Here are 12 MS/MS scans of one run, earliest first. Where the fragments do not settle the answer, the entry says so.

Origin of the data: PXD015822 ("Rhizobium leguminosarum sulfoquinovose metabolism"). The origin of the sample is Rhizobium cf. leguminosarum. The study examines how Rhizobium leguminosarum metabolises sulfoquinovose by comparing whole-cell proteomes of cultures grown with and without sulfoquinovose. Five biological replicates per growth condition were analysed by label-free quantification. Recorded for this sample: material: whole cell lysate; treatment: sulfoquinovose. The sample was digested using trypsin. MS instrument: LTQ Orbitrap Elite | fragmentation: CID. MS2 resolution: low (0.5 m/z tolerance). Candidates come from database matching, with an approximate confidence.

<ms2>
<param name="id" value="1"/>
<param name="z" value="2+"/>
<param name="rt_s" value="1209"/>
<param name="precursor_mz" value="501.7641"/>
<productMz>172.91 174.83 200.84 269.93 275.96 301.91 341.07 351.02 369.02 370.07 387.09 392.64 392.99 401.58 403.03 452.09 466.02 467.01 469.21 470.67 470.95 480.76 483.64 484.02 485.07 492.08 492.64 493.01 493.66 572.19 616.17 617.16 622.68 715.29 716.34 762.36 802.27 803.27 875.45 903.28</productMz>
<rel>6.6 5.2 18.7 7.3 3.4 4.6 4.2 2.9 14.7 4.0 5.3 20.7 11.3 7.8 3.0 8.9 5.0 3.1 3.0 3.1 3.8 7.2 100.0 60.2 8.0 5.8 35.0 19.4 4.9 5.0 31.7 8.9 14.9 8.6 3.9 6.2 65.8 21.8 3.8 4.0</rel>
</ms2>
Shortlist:
  VTSVDPGATR - 0.85
Modifications: none | Matched intensity: 46% | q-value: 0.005 | Precursor neutral mass: 1001.514 Da
Peak assignments: 200.84: b2, 269.93: b3-H2O, 275.96: y2, 369.02: b4-H2O, 392.64: y8-H2O(2+), 401.58: y8(2+), 452.09: y9(2+), 492.64: p-H2O(2+), 616.17: y6, 617.16: y6 iso1, 715.29: y7, 716.34: y7 iso1, 802.27: y8, 803.27: y8 iso1, 903.28: y9

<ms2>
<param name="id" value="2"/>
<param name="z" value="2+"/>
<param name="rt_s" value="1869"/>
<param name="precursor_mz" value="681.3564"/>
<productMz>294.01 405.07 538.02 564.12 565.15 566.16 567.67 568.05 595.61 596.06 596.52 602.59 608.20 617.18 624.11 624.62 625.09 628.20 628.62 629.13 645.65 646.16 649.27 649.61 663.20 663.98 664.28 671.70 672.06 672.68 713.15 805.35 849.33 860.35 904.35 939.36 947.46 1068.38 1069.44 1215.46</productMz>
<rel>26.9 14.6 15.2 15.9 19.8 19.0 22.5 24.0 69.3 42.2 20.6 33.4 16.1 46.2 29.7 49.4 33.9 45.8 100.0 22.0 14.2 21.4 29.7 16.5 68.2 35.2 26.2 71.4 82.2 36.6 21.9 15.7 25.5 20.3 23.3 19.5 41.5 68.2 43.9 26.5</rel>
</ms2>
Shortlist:
  AGVTEVRPEEFK - 0.99
Modifications: none | Matched intensity: 34% | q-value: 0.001 | Precursor neutral mass: 1360.698 Da
Peak assignments: 294.01: y2, 405.07: y3-H2O, 567.67: y9(2+), 608.20: b11(2+) or y10-H2O(2+), 617.18: y10(2+), 645.65: y11(2+), 649.27: y5, 672.06: p-H2O(2+), 713.15: b7, 805.35: y6, 904.35: y7, 939.36: b9, 1068.38: b10, 1069.44: b10 iso1, 1215.46: b11

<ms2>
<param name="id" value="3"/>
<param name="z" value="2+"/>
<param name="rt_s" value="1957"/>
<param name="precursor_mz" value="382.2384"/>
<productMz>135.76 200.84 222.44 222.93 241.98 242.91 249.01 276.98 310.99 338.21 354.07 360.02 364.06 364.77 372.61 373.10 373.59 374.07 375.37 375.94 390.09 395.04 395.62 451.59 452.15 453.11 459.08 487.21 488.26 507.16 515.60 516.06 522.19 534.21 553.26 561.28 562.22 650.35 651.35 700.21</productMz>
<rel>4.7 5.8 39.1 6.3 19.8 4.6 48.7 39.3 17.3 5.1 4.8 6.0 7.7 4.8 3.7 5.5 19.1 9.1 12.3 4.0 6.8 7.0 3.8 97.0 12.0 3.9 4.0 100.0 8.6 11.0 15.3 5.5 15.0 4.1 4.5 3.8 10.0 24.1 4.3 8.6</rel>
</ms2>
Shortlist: no peptide assigned
Precursor neutral mass: 762.462 Da

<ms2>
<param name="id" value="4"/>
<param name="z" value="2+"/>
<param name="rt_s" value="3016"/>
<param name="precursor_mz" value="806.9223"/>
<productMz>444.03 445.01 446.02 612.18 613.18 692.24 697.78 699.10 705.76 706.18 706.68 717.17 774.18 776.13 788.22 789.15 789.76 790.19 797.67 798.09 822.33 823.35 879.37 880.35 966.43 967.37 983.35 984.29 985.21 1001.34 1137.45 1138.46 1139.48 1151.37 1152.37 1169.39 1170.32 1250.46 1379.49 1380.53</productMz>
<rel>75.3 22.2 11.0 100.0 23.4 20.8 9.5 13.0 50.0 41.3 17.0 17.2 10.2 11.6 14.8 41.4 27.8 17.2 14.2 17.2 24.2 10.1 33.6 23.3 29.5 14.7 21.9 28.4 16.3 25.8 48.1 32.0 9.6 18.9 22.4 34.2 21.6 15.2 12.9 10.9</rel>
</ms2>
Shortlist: unknown
Precursor neutral mass: 1611.830 Da

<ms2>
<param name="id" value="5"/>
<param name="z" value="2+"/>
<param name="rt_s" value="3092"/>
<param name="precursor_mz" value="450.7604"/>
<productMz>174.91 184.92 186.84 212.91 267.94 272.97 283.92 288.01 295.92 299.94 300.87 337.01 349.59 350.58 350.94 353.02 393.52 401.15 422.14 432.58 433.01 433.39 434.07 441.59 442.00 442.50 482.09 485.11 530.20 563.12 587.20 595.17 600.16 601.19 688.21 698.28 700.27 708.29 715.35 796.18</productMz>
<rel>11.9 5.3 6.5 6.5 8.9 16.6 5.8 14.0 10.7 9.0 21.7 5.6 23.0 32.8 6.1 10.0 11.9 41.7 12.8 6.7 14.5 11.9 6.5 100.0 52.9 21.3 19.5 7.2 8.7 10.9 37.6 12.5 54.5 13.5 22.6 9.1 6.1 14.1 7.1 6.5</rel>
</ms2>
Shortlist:
  EAIGELLR - 0.90
Modifications: none | Matched intensity: 47% | Precursor neutral mass: 899.506 Da
Peak assignments: 174.91: y1, 288.01: y2, 295.92: b3-H2O, 350.58: y6(2+), 353.02: b4-H2O, 401.15: y3, 441.59: p-H2O(2+), 482.09: b5-H2O, 530.20: y4, 587.20: y5, 595.17: b6-H2O, 698.28: a7, 700.27: y6, 708.29: b7-H2O

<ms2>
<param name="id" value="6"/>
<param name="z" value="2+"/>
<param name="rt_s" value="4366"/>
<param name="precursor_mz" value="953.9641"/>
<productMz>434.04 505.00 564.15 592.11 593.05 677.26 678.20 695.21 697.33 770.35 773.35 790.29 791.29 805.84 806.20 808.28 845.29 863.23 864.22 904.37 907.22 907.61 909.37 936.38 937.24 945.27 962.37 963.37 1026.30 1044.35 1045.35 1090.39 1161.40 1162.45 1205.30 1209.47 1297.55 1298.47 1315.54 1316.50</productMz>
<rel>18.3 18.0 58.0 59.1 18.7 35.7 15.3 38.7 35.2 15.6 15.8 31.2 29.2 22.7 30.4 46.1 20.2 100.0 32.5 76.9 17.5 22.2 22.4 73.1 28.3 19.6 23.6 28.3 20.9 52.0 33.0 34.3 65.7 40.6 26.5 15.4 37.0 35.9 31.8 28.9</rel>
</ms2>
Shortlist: none found
Precursor neutral mass: 1905.914 Da

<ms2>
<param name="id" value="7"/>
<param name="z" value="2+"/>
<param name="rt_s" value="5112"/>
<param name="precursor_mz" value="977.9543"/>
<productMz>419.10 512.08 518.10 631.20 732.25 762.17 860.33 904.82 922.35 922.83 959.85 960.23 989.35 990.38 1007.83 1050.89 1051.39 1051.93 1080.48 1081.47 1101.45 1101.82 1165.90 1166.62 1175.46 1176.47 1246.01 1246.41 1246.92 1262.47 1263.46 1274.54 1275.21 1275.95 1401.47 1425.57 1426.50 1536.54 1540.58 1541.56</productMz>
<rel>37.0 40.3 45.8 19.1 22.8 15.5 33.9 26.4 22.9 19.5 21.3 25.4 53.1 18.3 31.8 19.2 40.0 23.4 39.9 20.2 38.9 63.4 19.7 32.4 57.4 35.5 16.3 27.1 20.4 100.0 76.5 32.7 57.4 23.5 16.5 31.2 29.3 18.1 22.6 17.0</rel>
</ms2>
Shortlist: no confident match
Precursor neutral mass: 1953.894 Da

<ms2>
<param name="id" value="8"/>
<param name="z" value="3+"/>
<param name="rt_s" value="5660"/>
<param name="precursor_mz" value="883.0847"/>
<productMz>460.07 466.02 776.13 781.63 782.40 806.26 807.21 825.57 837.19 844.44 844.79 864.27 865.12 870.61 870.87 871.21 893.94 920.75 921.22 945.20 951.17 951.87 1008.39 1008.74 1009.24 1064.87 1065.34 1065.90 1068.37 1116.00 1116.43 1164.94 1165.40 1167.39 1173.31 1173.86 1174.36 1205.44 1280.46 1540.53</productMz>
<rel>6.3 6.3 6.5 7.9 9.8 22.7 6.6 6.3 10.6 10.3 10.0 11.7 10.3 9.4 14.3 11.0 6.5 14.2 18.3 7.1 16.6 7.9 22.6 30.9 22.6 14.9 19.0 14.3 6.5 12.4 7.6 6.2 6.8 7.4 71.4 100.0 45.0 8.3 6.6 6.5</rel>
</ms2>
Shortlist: unknown
Precursor neutral mass: 2646.232 Da

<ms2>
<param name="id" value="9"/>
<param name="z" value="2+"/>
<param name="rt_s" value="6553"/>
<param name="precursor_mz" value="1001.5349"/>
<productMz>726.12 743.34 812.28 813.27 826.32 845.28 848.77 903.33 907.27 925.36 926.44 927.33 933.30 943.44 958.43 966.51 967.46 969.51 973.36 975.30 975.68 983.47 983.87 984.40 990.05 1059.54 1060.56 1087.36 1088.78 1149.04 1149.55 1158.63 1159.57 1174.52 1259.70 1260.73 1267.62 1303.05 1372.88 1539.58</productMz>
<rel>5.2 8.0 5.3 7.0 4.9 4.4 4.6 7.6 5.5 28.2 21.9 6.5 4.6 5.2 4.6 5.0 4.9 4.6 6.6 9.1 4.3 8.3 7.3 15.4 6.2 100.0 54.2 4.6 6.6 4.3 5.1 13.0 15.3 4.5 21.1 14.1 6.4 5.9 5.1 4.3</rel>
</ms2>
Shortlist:
  DTSLAAAITVPELFQAAQR - 0.60
Precursor neutral mass: 2001.055 Da
Peak assignments: 743.34: b8, 826.32: b9-H2O, 925.36: b10-H2O, 943.44: b10, 1059.54: y9, 1060.56: y9 iso1, 1158.63: y10, 1259.70: y11, 1260.73: y11 iso1, 1372.88: y12

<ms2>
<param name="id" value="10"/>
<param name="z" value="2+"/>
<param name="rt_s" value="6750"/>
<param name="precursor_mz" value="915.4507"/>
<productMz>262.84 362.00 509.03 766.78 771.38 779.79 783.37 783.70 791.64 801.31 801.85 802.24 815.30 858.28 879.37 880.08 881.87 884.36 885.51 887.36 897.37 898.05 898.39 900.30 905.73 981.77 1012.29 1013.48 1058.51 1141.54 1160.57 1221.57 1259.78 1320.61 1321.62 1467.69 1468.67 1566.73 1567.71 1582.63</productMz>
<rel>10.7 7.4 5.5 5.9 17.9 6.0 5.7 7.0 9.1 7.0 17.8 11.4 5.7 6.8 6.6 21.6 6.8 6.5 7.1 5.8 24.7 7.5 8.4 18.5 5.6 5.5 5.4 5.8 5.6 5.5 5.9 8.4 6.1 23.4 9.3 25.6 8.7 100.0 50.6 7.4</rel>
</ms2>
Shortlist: no reliable match
Precursor neutral mass: 1828.887 Da

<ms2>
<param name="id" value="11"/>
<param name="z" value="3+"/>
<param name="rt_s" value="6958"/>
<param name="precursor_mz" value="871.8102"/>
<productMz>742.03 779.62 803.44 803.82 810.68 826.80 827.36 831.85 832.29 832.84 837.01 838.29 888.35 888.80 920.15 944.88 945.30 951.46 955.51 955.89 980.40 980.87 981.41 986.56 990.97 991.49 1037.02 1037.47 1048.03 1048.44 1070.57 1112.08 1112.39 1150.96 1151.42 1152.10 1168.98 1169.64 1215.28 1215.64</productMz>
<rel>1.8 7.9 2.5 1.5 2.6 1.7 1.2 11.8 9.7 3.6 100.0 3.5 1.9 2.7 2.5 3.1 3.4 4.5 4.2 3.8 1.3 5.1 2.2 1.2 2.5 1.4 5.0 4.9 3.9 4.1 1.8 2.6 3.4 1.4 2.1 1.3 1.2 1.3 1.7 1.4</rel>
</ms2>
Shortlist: unassigned
Precursor neutral mass: 2612.409 Da

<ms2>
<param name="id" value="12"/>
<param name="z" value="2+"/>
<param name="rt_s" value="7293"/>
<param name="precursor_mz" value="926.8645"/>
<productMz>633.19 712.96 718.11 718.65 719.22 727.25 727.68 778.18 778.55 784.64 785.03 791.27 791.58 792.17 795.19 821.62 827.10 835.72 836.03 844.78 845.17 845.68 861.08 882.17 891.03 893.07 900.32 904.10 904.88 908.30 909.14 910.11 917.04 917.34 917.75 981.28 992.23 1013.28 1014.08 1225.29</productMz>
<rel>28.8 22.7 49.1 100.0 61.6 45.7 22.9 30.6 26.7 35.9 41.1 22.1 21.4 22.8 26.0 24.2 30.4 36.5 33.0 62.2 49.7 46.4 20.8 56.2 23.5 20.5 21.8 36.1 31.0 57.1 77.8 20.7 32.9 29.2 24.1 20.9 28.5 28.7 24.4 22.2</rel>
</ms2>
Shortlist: no confident match
Precursor neutral mass: 1851.714 Da